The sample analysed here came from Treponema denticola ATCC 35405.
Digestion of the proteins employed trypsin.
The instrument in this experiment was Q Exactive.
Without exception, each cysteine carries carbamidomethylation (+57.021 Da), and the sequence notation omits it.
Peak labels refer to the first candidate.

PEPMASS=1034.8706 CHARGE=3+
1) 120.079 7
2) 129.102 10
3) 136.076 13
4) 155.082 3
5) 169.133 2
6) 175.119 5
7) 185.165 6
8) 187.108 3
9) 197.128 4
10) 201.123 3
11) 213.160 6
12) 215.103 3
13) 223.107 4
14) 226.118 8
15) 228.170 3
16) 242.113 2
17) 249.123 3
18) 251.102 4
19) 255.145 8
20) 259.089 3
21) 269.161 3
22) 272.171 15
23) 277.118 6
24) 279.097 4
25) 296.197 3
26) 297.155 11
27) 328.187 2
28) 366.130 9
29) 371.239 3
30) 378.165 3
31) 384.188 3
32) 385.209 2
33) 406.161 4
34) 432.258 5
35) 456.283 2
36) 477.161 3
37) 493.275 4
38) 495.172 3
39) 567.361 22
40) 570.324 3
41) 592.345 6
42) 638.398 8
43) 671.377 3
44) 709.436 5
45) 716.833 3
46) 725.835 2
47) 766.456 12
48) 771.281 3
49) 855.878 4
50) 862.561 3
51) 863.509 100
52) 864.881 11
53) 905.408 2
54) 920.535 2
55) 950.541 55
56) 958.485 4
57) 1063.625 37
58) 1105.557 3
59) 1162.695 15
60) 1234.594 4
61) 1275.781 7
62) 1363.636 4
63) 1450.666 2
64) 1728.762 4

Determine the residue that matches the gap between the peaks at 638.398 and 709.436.
The spacing comes out at 71.038. That corresponds to alanine (A), residue mass 71.037.

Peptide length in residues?
29 residues long.

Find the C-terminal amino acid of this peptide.
Arginine (R)

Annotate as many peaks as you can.
175.119 (y1), 272.171 (y2), 371.239 (y3), 567.361 (y5), 638.398 (y6), 709.436 (y7), 766.456 (y8), 863.509 (y9), 432.258 (y9(2+)), 950.541 (y10), 1063.625 (y11), 1162.695 (y12), 1275.781 (y13), 228.170 (b2), 456.283 (b4), 570.324 (b5), 671.377 (b6), 958.485 (b9), 1105.557 (b10), 1234.594 (b11), 1363.636 (b12), 1450.666 (b13), 725.835 (b13(2+)), 1728.762 (b15), 864.881 (b15(2+)), 255.145 (y2-NH3), 716.833 (b13-H2O(2+)), 855.878 (b15-H2O(2+)), 905.408 (b16-H2O(2+)), 155.082 (PG internal), 169.133 (PV-CO internal), 185.165 (VL-CO internal), 187.108 (DV-CO internal), 197.128 (PV internal), 201.123 (LS internal), 213.160 (VL internal), 215.103 (DV internal), 223.107 (SY-CO internal), 226.118 (PGA internal), 242.113 (SPG internal), 249.123 (EF-CO internal), 251.102 (SY internal), 277.118 (EF internal), 279.097 (YD internal), 296.197 (PVV internal), 297.155 (PGAA internal), 328.187 (DVL internal), 366.130 (SYD internal), 378.165 (TEF internal), 406.161 (EFE internal), 493.275 (PGAAPV internal), 495.172 (ESYD internal), 120.079 (Imm-F), 136.076 (Imm-Y)

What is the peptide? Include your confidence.
VKDLNTGTEFEESYDVLVLSPGAAPVVPR (almost certain, 99%)